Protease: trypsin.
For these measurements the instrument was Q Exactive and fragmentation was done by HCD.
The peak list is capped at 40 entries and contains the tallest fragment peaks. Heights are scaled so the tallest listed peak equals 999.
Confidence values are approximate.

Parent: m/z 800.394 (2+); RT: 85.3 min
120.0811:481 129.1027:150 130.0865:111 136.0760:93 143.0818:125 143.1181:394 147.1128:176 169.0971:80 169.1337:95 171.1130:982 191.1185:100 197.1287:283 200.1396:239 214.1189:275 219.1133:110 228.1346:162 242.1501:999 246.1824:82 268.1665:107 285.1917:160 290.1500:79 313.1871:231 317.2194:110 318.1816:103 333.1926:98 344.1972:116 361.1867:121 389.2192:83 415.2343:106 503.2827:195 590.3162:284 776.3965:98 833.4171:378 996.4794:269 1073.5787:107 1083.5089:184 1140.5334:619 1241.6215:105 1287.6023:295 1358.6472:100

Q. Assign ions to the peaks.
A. {"y1+": 147.1128, "y2+": 246.1824, "y3+": 317.2194, "y5+": 503.2827, "y6+": 590.3162, "y7+": 776.3965, "y8+": 833.4171, "y9+": 996.4794, "y10+": 1083.5089, "y11+": 1140.5334, "y12+": 1287.6023, "y13+": 1358.6472, "b2+": 171.1130, "b3+": 242.1501, "b4+": 313.1871, "y1-H2O+": 129.1027, "y1-NH3+": 130.0865, "a2+": 143.1181, "a4+": 285.1917, "internal AA": 143.0818, "internal AF-CO": 191.1185, "internal AAA": 214.1189, "internal AF": 219.1133, "internal AAF": 290.1500, "internal AAAF": 361.1867, "F immonium": 120.0811, "Y immonium": 136.0760}

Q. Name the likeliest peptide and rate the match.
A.
- VAAAFGSYGWSGEAVK	secure, 99%

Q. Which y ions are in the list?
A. y1, y2, y3, y5, y6, y7, y8, y9, y10, y11, y12 and y13.